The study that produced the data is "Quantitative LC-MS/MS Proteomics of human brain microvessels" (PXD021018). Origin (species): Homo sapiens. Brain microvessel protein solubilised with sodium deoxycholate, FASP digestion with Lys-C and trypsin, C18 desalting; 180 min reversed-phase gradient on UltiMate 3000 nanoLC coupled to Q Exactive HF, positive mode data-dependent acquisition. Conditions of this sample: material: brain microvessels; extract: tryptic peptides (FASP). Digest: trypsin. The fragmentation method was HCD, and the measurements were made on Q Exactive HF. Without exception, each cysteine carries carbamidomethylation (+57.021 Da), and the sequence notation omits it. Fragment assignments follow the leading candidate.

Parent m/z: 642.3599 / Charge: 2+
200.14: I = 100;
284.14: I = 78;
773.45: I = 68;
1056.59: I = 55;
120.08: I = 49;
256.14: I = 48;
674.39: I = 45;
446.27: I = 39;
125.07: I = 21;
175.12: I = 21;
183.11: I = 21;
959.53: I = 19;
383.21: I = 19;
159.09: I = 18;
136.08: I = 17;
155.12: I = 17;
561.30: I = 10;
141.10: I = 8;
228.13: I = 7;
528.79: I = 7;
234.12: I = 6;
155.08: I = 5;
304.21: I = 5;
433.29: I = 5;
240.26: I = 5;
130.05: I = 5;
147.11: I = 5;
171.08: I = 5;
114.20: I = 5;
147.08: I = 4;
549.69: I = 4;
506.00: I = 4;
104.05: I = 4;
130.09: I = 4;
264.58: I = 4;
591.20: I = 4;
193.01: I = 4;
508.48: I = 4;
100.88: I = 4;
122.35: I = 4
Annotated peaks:
* 159.09 = W immonium
* 175.12 = y1
* 200.14 = a2
* 228.13 = b2
* 256.14 = internal PW-CO
* 284.14 = internal PW
* 383.21 = internal PWV
* 446.27 = y4
* 528.79 = y9^2
* 561.30 = y5
* 674.39 = y6
* 773.45 = y7
* 959.53 = y8
* 1056.59 = y9
First choice: NIPWVLDSAIR - 99%
PTMs: none; Elemental formula: C59H94N16O16; Monoisotopic mass: 1282.7034 Da; Intensity explained: 70%; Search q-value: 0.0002; Precursor neutral mass: 1282.705 Da